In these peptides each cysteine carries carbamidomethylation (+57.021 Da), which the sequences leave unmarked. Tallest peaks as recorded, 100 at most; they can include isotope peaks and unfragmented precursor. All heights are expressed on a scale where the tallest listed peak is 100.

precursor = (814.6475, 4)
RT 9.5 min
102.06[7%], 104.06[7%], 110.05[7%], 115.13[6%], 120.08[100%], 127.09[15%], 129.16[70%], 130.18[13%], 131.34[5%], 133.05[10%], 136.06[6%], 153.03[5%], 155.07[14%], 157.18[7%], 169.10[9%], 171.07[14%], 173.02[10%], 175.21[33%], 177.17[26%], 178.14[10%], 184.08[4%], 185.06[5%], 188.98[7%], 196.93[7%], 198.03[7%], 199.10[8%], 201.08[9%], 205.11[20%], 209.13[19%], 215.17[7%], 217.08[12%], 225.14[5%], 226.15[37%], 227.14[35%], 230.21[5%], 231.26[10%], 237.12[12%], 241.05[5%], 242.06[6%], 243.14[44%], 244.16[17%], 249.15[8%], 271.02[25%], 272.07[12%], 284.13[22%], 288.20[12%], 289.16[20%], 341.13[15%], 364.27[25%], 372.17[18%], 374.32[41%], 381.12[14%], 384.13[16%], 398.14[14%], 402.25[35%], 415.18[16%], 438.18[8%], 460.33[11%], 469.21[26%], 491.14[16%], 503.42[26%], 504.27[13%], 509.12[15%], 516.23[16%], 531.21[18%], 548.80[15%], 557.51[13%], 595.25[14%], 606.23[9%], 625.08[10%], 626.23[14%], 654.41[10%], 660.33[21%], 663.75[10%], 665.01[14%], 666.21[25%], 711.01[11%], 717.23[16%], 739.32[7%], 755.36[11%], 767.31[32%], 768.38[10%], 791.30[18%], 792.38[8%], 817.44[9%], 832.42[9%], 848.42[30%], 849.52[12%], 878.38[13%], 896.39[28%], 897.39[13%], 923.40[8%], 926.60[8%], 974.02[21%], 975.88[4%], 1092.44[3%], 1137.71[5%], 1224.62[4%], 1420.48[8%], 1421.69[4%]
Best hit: CKLEEMGFTDVGPENKPVSLQETYEAKR
Chance of being right: 99%
Mass error: +0.7 ppm
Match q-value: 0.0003
Measured neutral mass: 3254.561 Da
Identified fragments:
Imm-M 104.06
Imm-F 120.08
a1+ 133.05
Imm-Y 136.06
y1-H2O+ 157.18
y1+ 175.21
b2+ 289.16
y3+ 374.32
b3-H2O+ or y6++ 384.13
b3+ 402.25
y4+ 503.42
b4+ 531.21
b9++ 548.80
b10++ 606.23
b5+ 660.33
y5+ 666.21
y12++ 711.01
y6+ 767.31
y6+ isotope 768.38
b6+ 791.30
b6+ isotope 792.38
y14++ 832.42
b7+ 848.42
b7+ isotope 849.52
y7-H2O+ 878.38
y7+ 896.39
y7+ isotope 897.39
y9+ 1137.71
y10+ 1224.62

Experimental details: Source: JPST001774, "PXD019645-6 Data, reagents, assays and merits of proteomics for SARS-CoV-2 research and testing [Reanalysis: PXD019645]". Proteolysis was carried out with trypsin. The measurements were made on Orbitrap Fusion Lumos. MS2 resolution: low (0.5 m/z tolerance).